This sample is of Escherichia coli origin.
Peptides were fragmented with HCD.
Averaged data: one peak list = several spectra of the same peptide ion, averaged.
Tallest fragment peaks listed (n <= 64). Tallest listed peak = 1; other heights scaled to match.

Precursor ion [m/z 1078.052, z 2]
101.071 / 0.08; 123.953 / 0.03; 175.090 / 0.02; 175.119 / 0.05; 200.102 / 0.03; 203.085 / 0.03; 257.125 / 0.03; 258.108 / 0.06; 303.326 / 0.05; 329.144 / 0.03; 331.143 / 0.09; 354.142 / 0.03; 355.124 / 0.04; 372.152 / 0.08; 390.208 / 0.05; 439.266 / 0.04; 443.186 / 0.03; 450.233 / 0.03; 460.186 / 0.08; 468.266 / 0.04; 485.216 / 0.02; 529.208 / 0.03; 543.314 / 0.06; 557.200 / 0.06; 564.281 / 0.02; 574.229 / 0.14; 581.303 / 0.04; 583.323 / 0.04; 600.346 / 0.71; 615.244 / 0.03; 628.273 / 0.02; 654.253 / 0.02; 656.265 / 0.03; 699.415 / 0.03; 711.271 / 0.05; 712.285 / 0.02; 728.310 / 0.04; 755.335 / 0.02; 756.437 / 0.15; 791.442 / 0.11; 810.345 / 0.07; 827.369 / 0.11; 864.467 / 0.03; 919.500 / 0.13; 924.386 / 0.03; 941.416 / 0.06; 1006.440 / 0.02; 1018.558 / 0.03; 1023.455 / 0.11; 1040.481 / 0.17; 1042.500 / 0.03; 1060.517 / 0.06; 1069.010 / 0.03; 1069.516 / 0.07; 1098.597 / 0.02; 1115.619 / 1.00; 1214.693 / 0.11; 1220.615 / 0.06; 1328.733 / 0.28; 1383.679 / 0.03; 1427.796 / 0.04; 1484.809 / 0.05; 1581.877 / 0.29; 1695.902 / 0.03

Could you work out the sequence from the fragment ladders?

For precursor m/z 1078.052 and charge 2+: neutral mass 2154.089 Da.

For the y series, read from the C-terminus and start from water plus a proton (19.018):
y1 175.119: +156.101 = R
y3 390.208: +215.089 = a gap that fits N + T, or Q + S (order open)
y5 600.346: +210.138 = a gap that fits L/I + P (order open)
y6 699.415: +99.069 = V
y7 756.437: +57.022 = G
y8 919.500: +163.063 = Y
y9 1018.558: +99.058 = V
y10 1115.619: +97.061 = P
y11 1214.693: +99.074 = V
y12 1328.733: +114.040 = N
y13 1427.796: +99.063 = V
y14 1484.809: +57.013 = G
y15 1581.877: +97.068 = P
y16 1695.902: +114.025 = N
From the final y ion to the whole peptide (MH+): 459.19 = an unresolved gap

Reading from the N-terminal end, the b series starts at a proton (1.007):
b2 203.085: +202.078 = a gap that fits A + M, or C + V, or D + S, or T + T (order open)
b3 331.143: +128.058 = Q
b4 460.186: +129.043 = E
b5 574.229: +114.043 = N
b7 728.310: +154.081 = a gap that fits G + P (order open)
b8 827.369: +99.059 = V
b9 941.416: +114.047 = N
b10 1040.481: +99.065 = V

Sequence with mass gaps: [gap 202.078]QENPGVNVPVYGV[gap 210.138][gap 215.089]R.

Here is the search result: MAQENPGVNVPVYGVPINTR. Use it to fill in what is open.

MA weighs 202.078, for the gap of 202.078.
PI weighs 210.137, for the gap of 210.138.
NT weighs 215.091, for the gap of 215.089.
The peptide's calculated mass is 2154.089 Da.

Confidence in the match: confident
Ions assigned: 1115.62 = y10; 600.35 = y5; 1581.88 = y15; 1328.73 = y12; 1040.48 = b10; 756.44 = y7; 574.23 = b5; 919.50 = y8; 791.44 = y15^2; 1214.69 = y11; 1023.46 = b10-NH3; 827.37 = b8; 331.14 = b3; 101.07 = Imm-Q; 372.15 = internal-QEN; 460.19 = b4; 810.35 = b8-NH3; 557.20 = b5-NH3; 258.11 = internal-QE; 941.42 = b9; 711.27 = b7-NH3; 1484.81 = y14; 175.12 = y1; 390.21 = y3; 1427.80 = y13; 583.32 = y5-NH3; 728.31 = b7; 329.14 = internal-AQE; 924.39 = b9-NH3; 354.14 = internal-QEN-H2O; 1695.90 = y16; 203.09 = b2; 699.42 = y6; 443.19 = internal-AQEN; 1018.56 = y9; 200.10 = internal-AQ; 175.09 = a2; 712.29 = b7-NH3 isotope; 654.25 = b6-NH3; 1098.60 = y10-NH3